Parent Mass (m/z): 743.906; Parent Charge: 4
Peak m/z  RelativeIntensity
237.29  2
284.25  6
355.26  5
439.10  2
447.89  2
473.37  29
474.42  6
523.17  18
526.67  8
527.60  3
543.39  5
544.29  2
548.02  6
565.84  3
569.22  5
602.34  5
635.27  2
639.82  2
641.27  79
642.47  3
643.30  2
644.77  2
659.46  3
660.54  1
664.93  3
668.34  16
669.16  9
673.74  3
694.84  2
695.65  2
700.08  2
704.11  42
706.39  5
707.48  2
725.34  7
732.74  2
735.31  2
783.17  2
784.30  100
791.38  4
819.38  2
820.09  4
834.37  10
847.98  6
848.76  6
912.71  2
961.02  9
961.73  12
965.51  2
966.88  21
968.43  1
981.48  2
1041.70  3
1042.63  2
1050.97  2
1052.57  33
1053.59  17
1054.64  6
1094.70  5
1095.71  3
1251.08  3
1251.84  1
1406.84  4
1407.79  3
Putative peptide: [+229.1629]-SLIYC[+57.0215]DAPEGAPAK[+229.1629]PAAEAEPK[+229.1629] (near certain)
Molecular formula: C124[13C]12H217N28[15N]3O40S; Backbone bonds with an ion: 11 of 21; From protein: Mitotic spindle-associated MMXD complex subunit MIP18 (PAPYR_5718, A0ABQ8UKP4); Residues the ladder does not order: S1-I3, C5-D6, P8-E9, P12-A13, P15-A19, P21-K22
Fragment ions: 473.37 [y2]; 602.34 [y3]; 700.08 [y9 2+]; 784.30 [y11 2+]; 523.17 [y11 3+]; 819.38 [y12 2+]; 847.98 [y13 2+]; 565.84 [y13 3+]; 961.02 [y15 2+]; 641.27 [y15 3+]; 664.93 [y16 3+]; 543.39 [b3]; 706.39 [b4]; 981.48 [b6]; 1052.57 [b7]; 668.34 [b10 2+]; 1406.84 [b11]; 704.11 [b11 2+]; 966.88 [b14 2+]; 694.84 [b11-H2O 2+]; 474.42 [y2 isotope]; 544.29 [b3 isotope]; 707.48 [b4 isotope]; 1053.59 [b7 isotope]; 1407.79 [b11 isotope]

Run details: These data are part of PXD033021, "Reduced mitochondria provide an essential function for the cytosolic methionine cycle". Sample origin: Paratrimastix pyriformis. Digestion protease: trypsin. Fragmentation by CID; spectra measured on Orbitrap Fusion. Fragment masses are of low resolution, good to about 0.5 m/z.